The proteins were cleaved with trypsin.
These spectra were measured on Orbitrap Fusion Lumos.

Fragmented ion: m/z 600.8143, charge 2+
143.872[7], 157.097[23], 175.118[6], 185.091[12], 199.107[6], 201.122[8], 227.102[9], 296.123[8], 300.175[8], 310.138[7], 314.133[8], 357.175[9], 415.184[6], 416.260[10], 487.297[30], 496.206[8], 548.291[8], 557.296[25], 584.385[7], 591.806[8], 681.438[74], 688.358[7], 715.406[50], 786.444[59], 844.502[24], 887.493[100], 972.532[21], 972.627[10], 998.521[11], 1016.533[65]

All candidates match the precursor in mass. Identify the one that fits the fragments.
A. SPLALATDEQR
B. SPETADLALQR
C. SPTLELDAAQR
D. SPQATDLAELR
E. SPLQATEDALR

The answer is B. Count the b and y ions that match: 4 for A, 11 for B, 4 for C, 4 for D and 4 for E.

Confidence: confident
Fragment matches: y1 at 175.12; y3 at 416.26; y4 at 487.30; y6 at 715.41; y7 at 786.44; y8 at 887.49; y9 at 1016.53; y10²⁺ at 557.30; b2 at 185.09; b3 at 314.13; b4 at 415.18; y9-H2O at 998.52; y10-H2O²⁺ at 548.29; b3-H2O at 296.12; a2 at 157.10; parent-H2O²⁺ at 591.81; internal-PE-CO at 199.11; internal-PE at 227.10